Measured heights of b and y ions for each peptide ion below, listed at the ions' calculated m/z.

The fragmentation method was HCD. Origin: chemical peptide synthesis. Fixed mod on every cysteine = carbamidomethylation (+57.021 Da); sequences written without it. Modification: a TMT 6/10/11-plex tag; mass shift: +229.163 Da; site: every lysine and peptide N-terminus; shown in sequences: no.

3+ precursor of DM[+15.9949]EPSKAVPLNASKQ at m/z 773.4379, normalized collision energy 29
m_z:147.076; intensity:1; label:y1+
m_z:345.197; intensity:18; label:b1+
m_z:492.233; intensity:3; label:b2+
m_z:493.795; intensity:15; label:y7++
m_z:504.334; intensity:8; label:y2+
m_z:543.329; intensity:2; label:y8++
m_z:581.813; intensity:12; label:b6++
m_z:591.366; intensity:16; label:y3+
m_z:617.331; intensity:48; label:b7++
m_z:621.275; intensity:8; label:b3+
m_z:662.403; intensity:11; label:y4+
m_z:666.865; intensity:100; label:b8++
m_z:715.392; intensity:4; label:b9++
m_z:757.477; intensity:5; label:y10++
m_z:771.934; intensity:6; label:b10++
m_z:776.446; intensity:15; label:y5+
m_z:828.955; intensity:3; label:b11++
m_z:849.519; intensity:19; label:y12++
m_z:864.474; intensity:2; label:b12++
m_z:889.530; intensity:4; label:y6+
m_z:914.041; intensity:3; label:y13++
m_z:986.583; intensity:61; label:y7+
m_z:1085.652; intensity:5; label:y8+
m_z:1156.689; intensity:3; label:y9+
m_z:1233.655; intensity:1; label:b7+
m_z:1332.723; intensity:3; label:b8+

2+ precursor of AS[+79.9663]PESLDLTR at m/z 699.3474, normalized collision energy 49
m_z:175.119; intensity:100; label:y1+
m_z:276.167; intensity:18; label:y2+
m_z:301.207; intensity:55; label:b1+
m_z:389.251; intensity:75; label:y3+
m_z:468.206; intensity:2; label:b2+
m_z:504.278; intensity:5; label:y4+
m_z:617.362; intensity:3; label:y5+
m_z:704.394; intensity:8; label:y6+
m_z:833.436; intensity:2; label:y7+
m_z:930.489; intensity:7; label:y8+

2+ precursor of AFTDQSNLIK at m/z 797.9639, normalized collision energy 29
m_z:301.207; intensity:53; label:b1+
m_z:376.276; intensity:100; label:y1+
m_z:448.276; intensity:32; label:b2+
m_z:489.360; intensity:36; label:y2+
m_z:549.323; intensity:17; label:b3+
m_z:602.444; intensity:16; label:y3+
m_z:664.350; intensity:97; label:b4+
m_z:716.487; intensity:15; label:y4+
m_z:792.409; intensity:18; label:b5+
m_z:803.519; intensity:20; label:y5+
m_z:879.441; intensity:12; label:b6+
m_z:931.577; intensity:51; label:y6+
m_z:993.484; intensity:25; label:b7+
m_z:1046.604; intensity:14; label:y7+
m_z:1106.568; intensity:28; label:b8+
m_z:1147.652; intensity:18; label:y8+
m_z:1219.652; intensity:28; label:b9+
m_z:1294.720; intensity:19; label:y9+

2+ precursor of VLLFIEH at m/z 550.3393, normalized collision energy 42
m_z:156.077; intensity:100; label:y1+
m_z:285.119; intensity:9; label:y2+
m_z:329.239; intensity:37; label:b1+
m_z:398.203; intensity:1; label:y3+
m_z:442.323; intensity:64; label:b2+
m_z:555.407; intensity:91; label:b3+
m_z:702.475; intensity:48; label:b4+
m_z:815.559; intensity:6; label:b5+
m_z:944.602; intensity:2; label:b6+

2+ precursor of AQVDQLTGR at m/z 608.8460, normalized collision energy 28
m_z:175.119; intensity:19; label:y1+
m_z:232.140; intensity:6; label:y2+
m_z:301.207; intensity:30; label:b1+
m_z:333.188; intensity:6; label:y3+
m_z:429.266; intensity:16; label:b2+
m_z:446.272; intensity:3; label:y4+
m_z:528.334; intensity:11; label:b3+
m_z:574.331; intensity:98; label:y5+
m_z:643.361; intensity:100; label:b4+
m_z:689.358; intensity:6; label:y6+
m_z:771.420; intensity:14; label:b5+
m_z:788.426; intensity:5; label:y7+
m_z:884.504; intensity:9; label:b6+
m_z:916.485; intensity:8; label:y8+
m_z:985.552; intensity:5; label:b7+
m_z:1042.573; intensity:4; label:b8+

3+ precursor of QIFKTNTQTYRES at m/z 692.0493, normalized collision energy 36
m_z:120.081; intensity:5; label:immonium F
m_z:358.229; intensity:100; label:b1+
m_z:391.194; intensity:10; label:y3+
m_z:471.313; intensity:35; label:b2+
m_z:488.323; intensity:45; label:b4++
m_z:538.847; intensity:20; label:b5++
m_z:554.257; intensity:15; label:y4+
m_z:595.869; intensity:35; label:b6++
m_z:618.381; intensity:10; label:b3+
m_z:646.392; intensity:35; label:b7++
m_z:655.305; intensity:20; label:y5+
m_z:710.422; intensity:45; label:b8++
m_z:728.883; intensity:10; label:y10++
m_z:760.945; intensity:30; label:b9++
m_z:783.363; intensity:10; label:y6+
m_z:802.418; intensity:25; label:y11++
m_z:842.477; intensity:15; label:b10++
m_z:858.960; intensity:30; label:y12++
m_z:884.411; intensity:15; label:y7+
m_z:998.454; intensity:15; label:y8+
m_z:1099.501; intensity:10; label:y9+

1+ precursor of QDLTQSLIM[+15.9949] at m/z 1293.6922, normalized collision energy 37
m_z:166.053; intensity:3; label:y1+
m_z:358.229; intensity:19; label:b1+
m_z:473.256; intensity:100; label:b2+
m_z:586.340; intensity:39; label:b3+
m_z:687.387; intensity:32; label:b4+
m_z:815.446; intensity:43; label:b5+
m_z:902.478; intensity:53; label:b6+
m_z:1015.562; intensity:23; label:b7+
m_z:1128.646; intensity:5; label:b8+